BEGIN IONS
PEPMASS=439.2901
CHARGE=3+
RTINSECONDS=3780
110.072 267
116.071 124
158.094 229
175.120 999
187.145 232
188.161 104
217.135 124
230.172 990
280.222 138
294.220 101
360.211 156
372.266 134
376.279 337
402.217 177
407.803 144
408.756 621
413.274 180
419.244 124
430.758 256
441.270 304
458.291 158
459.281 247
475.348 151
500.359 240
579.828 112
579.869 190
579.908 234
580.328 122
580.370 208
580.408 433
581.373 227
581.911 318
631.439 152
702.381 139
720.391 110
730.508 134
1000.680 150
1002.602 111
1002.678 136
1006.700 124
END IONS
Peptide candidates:
#1 [TMT6plex]-K[TMT6plex]NDVILR - 95%
Mods: a TMT 6/10/11-plex tag on the N-terminus and a TMT 6/10/11-plex tag on K1; Formula: C53[13C]8H108N14[15N]2O15; Protein match: Cyclic nucleotide-binding protein (Dhaf_0705, B8FVY3); Position in protein: 38-44; Organism: Desulfitobacterium hafniense; Neutral mass: 1314.848 Da; Order not shown by the fragments: N2-D3
Explained peaks: y1 = 175.120 | whole tag = 230.172 | b3 2+ = 408.756 | y4 = 500.359 | y1-NH3 = 158.094 | b4 2+ = 458.291 | b1 2+ = 294.220

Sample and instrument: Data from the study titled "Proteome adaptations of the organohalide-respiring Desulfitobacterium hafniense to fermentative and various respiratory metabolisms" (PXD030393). Taxon: Desulfitobacterium hafniense DCB-2. Sample details: strain: DCB-2; material: cells; extract: OFF-Gel peptide fraction; fraction: 12. Digest: trypsin. Tandem mass spectra were obtained on Orbitrap Fusion Lumos by means of HCD fragmentation.